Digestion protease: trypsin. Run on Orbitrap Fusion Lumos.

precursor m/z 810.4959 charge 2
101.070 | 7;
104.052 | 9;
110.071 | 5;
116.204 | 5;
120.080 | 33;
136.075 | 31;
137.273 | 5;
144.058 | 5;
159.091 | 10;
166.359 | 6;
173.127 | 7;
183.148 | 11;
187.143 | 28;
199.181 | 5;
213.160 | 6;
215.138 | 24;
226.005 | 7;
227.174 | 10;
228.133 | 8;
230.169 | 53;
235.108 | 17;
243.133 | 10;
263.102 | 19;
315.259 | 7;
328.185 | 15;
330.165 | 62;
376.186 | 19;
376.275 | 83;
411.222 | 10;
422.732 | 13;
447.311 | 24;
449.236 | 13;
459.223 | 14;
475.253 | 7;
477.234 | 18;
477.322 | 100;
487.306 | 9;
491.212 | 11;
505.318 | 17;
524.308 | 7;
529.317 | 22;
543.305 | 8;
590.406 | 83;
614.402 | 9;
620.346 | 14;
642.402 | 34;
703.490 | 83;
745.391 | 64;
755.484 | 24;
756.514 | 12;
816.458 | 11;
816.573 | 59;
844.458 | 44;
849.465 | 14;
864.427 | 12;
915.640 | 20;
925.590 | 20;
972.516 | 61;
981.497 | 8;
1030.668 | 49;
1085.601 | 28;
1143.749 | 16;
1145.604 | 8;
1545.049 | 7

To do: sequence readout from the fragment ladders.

Since the precursor at m/z 810.4959 has charge 2+, its neutral mass is 1618.977 Da.

Start at 19.018 (water plus a proton) and follow the y series from the C-terminus:
y1 376.275: +357.257 = K(+229.16)
y2 477.322: +101.047 = T
y3 590.406: +113.084 = L/I
y4 703.490: +113.084 = L/I
y5 816.573: +113.083 = L/I
y6 915.640: +99.067 = V
y7 1030.668: +115.028 = D
y8 1143.749: +113.081 = L/I
Difference between MH+ and the last y ion: 476.24 = unidentified residues

b-ion series, N-terminus onward, starting at 1.007 (a proton):
b2 215.138: +214.131 = possibly L/I + T (order not shown)
b3 330.165: +115.027 = D
b4 477.234: +147.069 = F

Sequence with mass gaps: [gap 214.131]DFLDVLLLTK[TMT6plex]. L is written for L/I.

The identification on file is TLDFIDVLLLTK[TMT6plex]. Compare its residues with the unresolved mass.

214.131 = TL (calculated 214.132)
Calculated mass 1618.975 Da; observed 1618.977 Da.

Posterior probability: 99%
What each peak is: {"120.080": "imm. F", "187.143": "a2", "199.181": "int LL-CO", "213.160": "int VL", "215.138": "b2", "227.174": "int LL", "230.169": "intact tag", "235.108": "int DF-CO", "263.102": "int DF", "328.185": "int IDV", "330.165": "b3", "376.186": "int LDF", "376.275": "y1", "449.236": "a4", "459.223": "b4-H2O", "475.253": "int FIDV", "477.234": "b4", "477.322": "y2", "491.212": "int DFID", "590.406": "y3", "703.490": "y4", "816.573": "y5", "915.640": "y6", "1030.668": "y7", "1143.749": "y8"}